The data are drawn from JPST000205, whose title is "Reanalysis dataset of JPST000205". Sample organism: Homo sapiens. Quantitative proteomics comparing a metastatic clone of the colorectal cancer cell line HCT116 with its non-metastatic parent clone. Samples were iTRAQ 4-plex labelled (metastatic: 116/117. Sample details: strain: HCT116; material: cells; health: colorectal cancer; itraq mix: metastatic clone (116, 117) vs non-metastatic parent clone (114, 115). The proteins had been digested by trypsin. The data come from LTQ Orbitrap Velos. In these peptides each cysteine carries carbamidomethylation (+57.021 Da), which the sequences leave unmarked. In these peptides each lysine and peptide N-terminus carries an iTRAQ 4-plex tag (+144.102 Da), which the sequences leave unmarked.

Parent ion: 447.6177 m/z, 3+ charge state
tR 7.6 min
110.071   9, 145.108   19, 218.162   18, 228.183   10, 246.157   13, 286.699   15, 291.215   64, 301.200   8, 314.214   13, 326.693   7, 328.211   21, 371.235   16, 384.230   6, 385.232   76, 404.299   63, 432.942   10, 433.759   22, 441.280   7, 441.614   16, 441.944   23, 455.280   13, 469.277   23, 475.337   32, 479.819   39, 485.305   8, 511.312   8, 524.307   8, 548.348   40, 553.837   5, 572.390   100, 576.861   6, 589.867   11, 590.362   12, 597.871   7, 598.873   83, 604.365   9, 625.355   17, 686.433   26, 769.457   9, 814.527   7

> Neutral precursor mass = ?
1339.831 Da. Working: subtract the proton mass 1.00728 from the m/z, then multiply by 3.

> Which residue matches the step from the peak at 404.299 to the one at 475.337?
Gap: 71.038 | Match: alanine (A) | Residue mass: 71.037

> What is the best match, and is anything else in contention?
THKNPALK
Chance of being right: 99%
Other possibilities: none found

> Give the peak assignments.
{"immonium H": 110.07, "whole tag": 145.11, "a1": 218.16, "b1": 246.16, "y4++": 286.70, "y1": 291.22, "b3++": 328.21, "b4++": 385.23, "y2": 404.30, "b5++": 433.76, "parent-H2O+++": 441.61, "parent-NH3+++": 441.94, "b6++": 469.28, "y3": 475.34, "y6++": 479.82, "int. HKN": 524.31, "y7++": 548.35, "y4": 572.39, "y5": 686.43, "b4": 769.46}